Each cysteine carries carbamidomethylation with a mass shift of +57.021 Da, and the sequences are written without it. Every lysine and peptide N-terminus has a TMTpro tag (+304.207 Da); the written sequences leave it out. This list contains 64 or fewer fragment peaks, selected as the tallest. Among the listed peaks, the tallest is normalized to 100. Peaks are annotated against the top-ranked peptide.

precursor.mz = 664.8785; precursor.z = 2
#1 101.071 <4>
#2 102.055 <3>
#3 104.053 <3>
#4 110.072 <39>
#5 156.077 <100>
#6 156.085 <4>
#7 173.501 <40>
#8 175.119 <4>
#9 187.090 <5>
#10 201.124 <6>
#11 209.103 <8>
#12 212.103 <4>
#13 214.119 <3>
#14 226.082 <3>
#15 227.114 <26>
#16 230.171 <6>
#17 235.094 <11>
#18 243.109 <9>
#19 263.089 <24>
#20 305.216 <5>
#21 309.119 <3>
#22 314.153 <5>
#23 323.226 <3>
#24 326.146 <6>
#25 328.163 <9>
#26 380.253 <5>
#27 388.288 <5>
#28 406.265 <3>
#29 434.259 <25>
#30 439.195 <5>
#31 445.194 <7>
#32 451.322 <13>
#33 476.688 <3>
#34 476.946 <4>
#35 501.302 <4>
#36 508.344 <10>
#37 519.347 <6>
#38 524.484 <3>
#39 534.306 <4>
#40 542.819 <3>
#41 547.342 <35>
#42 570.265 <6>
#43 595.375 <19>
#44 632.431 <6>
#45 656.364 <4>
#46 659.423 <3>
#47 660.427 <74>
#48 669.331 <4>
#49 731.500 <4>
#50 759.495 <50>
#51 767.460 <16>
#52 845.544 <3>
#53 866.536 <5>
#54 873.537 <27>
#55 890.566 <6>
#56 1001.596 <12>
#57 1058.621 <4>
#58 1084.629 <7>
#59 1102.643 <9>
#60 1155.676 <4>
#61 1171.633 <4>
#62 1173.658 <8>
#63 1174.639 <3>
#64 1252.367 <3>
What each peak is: 156.077: y1 +H, 227.114: y2 +A, 328.163: y3 +T, 570.265: y5 +NQ, 669.331: y6 +V, 434.259: b1 +E, 547.342: b2 +I, 660.427: b3 +L, 759.495: b4 +V, 873.537: b5 +N, 1001.596: b6 +Q, 1102.643: b7 +T, 209.103: y2-H2O, 439.195: y4-NH3, 1084.629: b7-H2O, 1155.676: b8-H2O, 406.265: a1, 519.347: a2, 632.431: a3, 731.500: a4, 845.544: a5, 656.364: precursor-NH3++, 214.119: internal VN, 243.109: internal NQ, 101.071: imm. Q, 102.055: imm. E, 110.072: imm. H, 305.216: cleaved tag
Call: EILVNQTAH - 99%
Mods: only the fixed ones; Formula: C52[13C]7H98N14[15N]2O18; Bond coverage: 8 of 8; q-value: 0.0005; From protein: SEC24 homolog D, COPII coat complex component (Sec24d, Q6NXL1); Protein's organism: Mus musculus; Precursor neutral mass: 1327.742 Da

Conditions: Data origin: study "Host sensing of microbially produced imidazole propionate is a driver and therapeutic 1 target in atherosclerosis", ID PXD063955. Sample origin: Mus musculus. Digestion: trypsin. Which instrument and fragmentation? Orbitrap Fusion and HCD.